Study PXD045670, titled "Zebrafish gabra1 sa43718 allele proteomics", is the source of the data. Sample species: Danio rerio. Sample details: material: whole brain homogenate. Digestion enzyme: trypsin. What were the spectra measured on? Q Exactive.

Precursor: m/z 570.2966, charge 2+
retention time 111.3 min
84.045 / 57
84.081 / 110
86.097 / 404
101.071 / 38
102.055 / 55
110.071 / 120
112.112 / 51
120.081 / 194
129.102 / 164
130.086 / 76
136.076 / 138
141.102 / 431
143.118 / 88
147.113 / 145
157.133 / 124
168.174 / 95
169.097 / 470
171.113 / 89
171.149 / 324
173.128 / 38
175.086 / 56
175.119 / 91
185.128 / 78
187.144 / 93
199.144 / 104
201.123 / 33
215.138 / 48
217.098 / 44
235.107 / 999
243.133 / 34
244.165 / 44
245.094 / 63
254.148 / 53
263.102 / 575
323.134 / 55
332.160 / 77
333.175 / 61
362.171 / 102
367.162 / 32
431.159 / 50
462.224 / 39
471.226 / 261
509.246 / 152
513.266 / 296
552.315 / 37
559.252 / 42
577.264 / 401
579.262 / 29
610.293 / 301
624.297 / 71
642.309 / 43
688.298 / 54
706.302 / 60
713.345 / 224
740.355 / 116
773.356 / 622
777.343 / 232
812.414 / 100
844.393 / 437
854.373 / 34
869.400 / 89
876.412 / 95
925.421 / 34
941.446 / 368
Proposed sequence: VVPAYTGNYR
Probability correct: 99%
Other contenders: none
Chemical formula: C52H78N14O15 | Precursor error: +1.3 ppm | Bonds covered: 6 of 9 | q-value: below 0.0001 | From protein: Crygmx protein (crygmx, Q5XTN0) | Position in protein: 81-90 | Protein's organism: Danio rerio | Observed mass: 1138.579 Da | Order taken from the database: G7-Y9
Assignments: 773.356 = y6 | 844.393 = y7 | 941.446 = y8 | 171.149 = a2 | 610.293 = y5 | 471.226 = y8(2+) | 509.246 = y4 | 136.076 = imm. Y | 199.144 = b2 | 175.119 = y1 | 332.160 = internal-PAY | 462.224 = y8-H2O(2+)